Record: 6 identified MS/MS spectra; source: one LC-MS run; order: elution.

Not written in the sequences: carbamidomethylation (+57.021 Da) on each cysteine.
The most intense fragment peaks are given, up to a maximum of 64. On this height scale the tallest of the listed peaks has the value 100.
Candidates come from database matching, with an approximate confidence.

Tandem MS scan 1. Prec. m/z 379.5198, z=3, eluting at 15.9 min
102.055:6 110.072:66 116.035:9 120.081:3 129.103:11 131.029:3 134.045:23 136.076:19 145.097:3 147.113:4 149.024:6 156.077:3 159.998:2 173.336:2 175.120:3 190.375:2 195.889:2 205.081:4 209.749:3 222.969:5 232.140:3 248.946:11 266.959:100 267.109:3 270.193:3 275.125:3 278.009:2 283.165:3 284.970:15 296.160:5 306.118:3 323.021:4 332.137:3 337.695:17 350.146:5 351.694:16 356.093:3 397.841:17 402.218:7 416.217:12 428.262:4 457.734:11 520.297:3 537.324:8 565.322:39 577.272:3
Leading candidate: RLTGHHETAD
P(correct): 99%
Alternative assignments: none found
Precursor mass error: +0.5 ppm | Share of listed intensity explained: 42% | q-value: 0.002 | Measured neutral mass: 1135.538 Da | Cleavage: one end was not made by the enzyme
Fragment assignments: y1+ = 134.045, y2+ = 205.081, b2+ = 270.193, b4+ = 428.262, b5+ = 565.322, b5++ = 283.165, b6++ = 351.694, b7++ = 416.217, y1-H2O+ = 116.035, b8-H2O++ = 457.734, a5+ = 537.324, E immonium = 102.055, H immonium = 110.072

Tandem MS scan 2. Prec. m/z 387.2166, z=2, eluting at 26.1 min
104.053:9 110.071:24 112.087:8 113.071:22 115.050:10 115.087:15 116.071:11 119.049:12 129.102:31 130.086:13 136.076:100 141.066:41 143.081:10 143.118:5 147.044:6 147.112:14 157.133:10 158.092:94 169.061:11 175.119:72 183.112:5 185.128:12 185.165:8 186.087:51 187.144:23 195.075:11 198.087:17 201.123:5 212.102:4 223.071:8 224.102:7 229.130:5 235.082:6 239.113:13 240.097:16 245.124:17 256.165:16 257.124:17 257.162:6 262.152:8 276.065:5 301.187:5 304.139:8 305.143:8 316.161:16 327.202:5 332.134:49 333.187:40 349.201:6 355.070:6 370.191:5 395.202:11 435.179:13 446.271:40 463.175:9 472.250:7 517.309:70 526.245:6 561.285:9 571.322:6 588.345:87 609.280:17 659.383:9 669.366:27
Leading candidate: NAAALASR
P(correct): 99%
Alternative assignments: none found
Precursor mass error: -0.7 ppm | Share of listed intensity explained: 52% | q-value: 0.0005 | Measured neutral mass: 772.419 Da | Cleavage: one end was not made by the enzyme
Fragment assignments: y1+ = 175.119, y2+ = 262.152, y3+ = 333.187, y4+ = 446.271, y5+ = 517.309, y6+ = 588.345, y7+ = 659.383, b2+ = 186.087, b3+ = 257.124, y2-NH3+ = 245.124, y3-NH3+ = 316.161, y6-NH3+ = 571.322, b2-NH3+ = 169.061, b3-H2O+ = 239.113, b3-NH3+ = 240.097, a2+ = 158.092, a3+ = 229.130, int(AA-CO) = 115.087, int(AA) = 143.081, int(AL-CO) = 157.133, int(AL) = 185.128, int(AAL) = 256.165, int(AAAL) = 327.202, R-NH3 immonium = 112.087

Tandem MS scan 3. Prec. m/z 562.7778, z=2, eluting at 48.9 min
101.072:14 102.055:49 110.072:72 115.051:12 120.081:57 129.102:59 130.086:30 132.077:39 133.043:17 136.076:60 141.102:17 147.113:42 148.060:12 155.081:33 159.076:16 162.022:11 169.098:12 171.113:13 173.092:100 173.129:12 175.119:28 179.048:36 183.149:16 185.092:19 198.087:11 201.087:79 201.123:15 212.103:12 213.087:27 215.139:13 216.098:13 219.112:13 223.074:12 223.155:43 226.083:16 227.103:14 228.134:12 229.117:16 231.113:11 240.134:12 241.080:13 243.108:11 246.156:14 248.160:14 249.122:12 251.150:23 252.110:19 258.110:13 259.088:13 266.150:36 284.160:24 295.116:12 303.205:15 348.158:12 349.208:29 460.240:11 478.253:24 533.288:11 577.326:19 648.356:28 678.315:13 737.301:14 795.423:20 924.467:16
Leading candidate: AEEFAVETTK
P(correct): 99%
Alternative assignments: none found
Precursor mass error: +1.2 ppm | Share of listed intensity explained: 37% | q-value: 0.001 | Measured neutral mass: 1123.541 Da | Cleavage: one end was not made by the enzyme
Fragment assignments: y1+ = 147.113, y2+ = 248.160, y3+ = 349.208, y4+ = 478.253, y6+ = 648.356, y7+ = 795.423, y8+ = 924.467, b2+ = 201.087, y1-H2O+ = 129.102, y1-NH3+ = 130.086, y4-H2O+ = 460.240, a2+ = 173.092, E immonium = 102.055, F immonium = 120.081

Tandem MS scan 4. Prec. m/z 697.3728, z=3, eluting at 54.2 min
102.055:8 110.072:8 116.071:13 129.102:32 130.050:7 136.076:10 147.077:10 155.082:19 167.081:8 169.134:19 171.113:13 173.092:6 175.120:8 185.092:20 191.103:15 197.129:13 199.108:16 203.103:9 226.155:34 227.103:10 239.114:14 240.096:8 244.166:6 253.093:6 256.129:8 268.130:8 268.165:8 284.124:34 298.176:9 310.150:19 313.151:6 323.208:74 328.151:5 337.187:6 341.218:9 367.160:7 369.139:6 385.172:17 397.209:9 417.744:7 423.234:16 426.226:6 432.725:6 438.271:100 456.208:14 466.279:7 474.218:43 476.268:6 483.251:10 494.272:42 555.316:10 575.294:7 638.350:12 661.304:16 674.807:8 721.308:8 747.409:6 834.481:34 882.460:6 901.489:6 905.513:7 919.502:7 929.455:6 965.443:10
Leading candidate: TPVKEPETTTTAPVAEPPKP
P(correct): 99%
Alternative assignments: none found
Precursor mass error: +1.1 ppm | Share of listed intensity explained: 42% | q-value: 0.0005 | Source protein: Plasma membrane-associated cation-binding protein 1 (PCAP1, Q96262) | Measured neutral mass: 2089.097 Da | Cleavage: one end was not made by the enzyme
Fragment assignments: y1+ = 116.071, y2+ = 244.166, y3+ = 341.218, y3++ = 171.113, y4+ = 438.271, y6+ = 638.350, y8+ = 834.481, y8++ = 417.744, y9+ = 905.513, b2+ = 199.108, b3+ = 298.176, b5+ = 555.316, b8+ = 882.460, y2-H2O+ = 226.155, y3-H2O+ = 323.208, b8-H2O++ = 432.725, b9-H2O++ = 483.251, int(APV) = 268.165, int(PET) = 328.151, int(PVAE) = 397.209, E immonium = 102.055

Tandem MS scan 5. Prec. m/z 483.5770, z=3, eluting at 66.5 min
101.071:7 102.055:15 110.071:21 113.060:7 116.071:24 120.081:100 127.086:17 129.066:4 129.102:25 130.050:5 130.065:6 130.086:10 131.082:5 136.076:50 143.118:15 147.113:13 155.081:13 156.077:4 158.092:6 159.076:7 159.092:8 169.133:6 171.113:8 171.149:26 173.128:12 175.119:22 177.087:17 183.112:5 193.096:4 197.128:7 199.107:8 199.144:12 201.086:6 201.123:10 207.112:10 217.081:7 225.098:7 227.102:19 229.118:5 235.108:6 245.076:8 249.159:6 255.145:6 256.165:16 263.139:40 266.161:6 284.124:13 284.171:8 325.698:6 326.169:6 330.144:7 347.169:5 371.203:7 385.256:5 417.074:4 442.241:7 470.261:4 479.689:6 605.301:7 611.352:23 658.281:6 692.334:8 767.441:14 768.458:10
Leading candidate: LGPEVNFSYASHK
P(correct): 98%
Alternative assignments: none found
Precursor mass error: -0.3 ppm | Share of listed intensity explained: 40% | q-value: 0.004 | Measured neutral mass: 1447.709 Da | Cleavage: one end was not made by the enzyme
Fragment assignments: y1+ = 147.113, y2+ = 284.171, y3+ = 371.203, y4+ = 442.241, y5+ = 605.301, y6+ = 692.334, b2+ = 171.113, y1-H2O+ = 129.102, y1-NH3+ = 130.086, y2-H2O+ = 266.161, a2+ = 143.118, int(GPE) = 284.124, int(PEV) = 326.169, E immonium = 102.055, H immonium = 110.071, F immonium = 120.081, Y immonium = 136.076

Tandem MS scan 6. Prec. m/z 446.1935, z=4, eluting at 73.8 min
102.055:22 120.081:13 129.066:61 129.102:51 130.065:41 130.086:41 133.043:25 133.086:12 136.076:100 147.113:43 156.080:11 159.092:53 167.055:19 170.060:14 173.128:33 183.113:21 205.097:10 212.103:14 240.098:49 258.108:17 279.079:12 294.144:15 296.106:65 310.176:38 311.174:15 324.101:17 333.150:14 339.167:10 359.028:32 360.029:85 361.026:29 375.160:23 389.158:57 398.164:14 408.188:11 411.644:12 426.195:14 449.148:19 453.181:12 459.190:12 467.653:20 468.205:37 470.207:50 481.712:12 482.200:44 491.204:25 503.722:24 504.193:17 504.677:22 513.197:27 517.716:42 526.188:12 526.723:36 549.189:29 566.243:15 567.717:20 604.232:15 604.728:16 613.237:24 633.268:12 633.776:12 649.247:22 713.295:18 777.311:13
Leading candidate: EQVSLAEWAPYCYK plus a calcium ion in place of two protons (+37.947 Da), site not determined
P(correct): 90%
Alternative assignments: none found
Measured neutral mass: 1780.745 Da
Fragment assignments: y1+ = 147.113, y2+ = 310.176, y3+ = 470.207, y4+ = 633.268, y9++ = 613.237, y11++ = 713.295, b2+ = 258.108, y1-H2O+ = 129.102, y1-NH3+ = 130.086, y3-NH3+ = 453.181, y9-H2O++ = 604.232, y9-NH3++ = 604.728, b2-H2O+ = 240.098, b3-H2O+ = 339.167, b4-H2O+ = 426.195, b7-H2O+ = 777.311, a1+ = 102.055, C(cam) immonium = 133.043, Y immonium = 136.076, W immonium = 159.092

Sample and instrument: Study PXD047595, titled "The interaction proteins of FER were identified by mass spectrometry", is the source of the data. This sample is of Arabidopsis thaliana origin. Immunoprecipitation-mass spectrometry was used to identify proteins interacting with the receptor-like kinase FERONIA in Arabidopsis, using FER-GFP transgenic plants. A control pull-down was compared with FER-GFP pull-downs at 0 h and 6 h. Experimental condition: genotype: FER-GFP transgenic; treatment: FER-GFP pull-down. Proteolysis was carried out with trypsin. These are HCD spectra acquired on Q Exactive Plus.